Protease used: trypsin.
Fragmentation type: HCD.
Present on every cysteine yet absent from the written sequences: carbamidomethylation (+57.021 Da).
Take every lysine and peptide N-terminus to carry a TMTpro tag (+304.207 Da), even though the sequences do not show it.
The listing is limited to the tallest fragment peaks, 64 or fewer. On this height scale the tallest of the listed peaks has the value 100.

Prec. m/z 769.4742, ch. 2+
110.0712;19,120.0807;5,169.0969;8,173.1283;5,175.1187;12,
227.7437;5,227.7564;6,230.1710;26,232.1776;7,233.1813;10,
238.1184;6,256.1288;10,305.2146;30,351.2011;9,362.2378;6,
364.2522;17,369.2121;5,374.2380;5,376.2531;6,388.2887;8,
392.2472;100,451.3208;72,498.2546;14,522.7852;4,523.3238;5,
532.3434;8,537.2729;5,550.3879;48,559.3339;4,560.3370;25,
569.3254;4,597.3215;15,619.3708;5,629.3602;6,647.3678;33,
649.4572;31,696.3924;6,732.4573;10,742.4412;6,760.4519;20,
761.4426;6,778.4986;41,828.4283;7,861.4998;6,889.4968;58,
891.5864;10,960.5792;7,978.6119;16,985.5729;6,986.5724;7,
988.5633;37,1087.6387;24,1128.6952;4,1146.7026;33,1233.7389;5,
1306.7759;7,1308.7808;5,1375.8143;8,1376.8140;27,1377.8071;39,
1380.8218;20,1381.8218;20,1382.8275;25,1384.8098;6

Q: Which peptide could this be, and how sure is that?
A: SPASIEVVK
Confidence in the match: almost certain

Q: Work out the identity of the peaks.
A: y1 451.3208, y2 550.3879, y3 649.4572, y4 778.4986, y5 891.5864, y6 978.6119, y8 1146.7026, b1 392.2472, b3 560.3370, b4 647.3678, b5 760.4519, b6 889.4968, b7 988.5633, b8 1087.6387, y8-H2O 1128.6952, b4-H2O 629.3602, b5-H2O 742.4412, a1 364.2522, a3 532.3434, a4 619.3708, a5 732.4573, a6 861.4998, internal PA 169.0969, internal PAS-H2O 238.1184, internal PAS 256.1288, internal PASI 369.2121, internal PASIE 498.2546, internal PASIEV 597.3215, whole tag 305.2146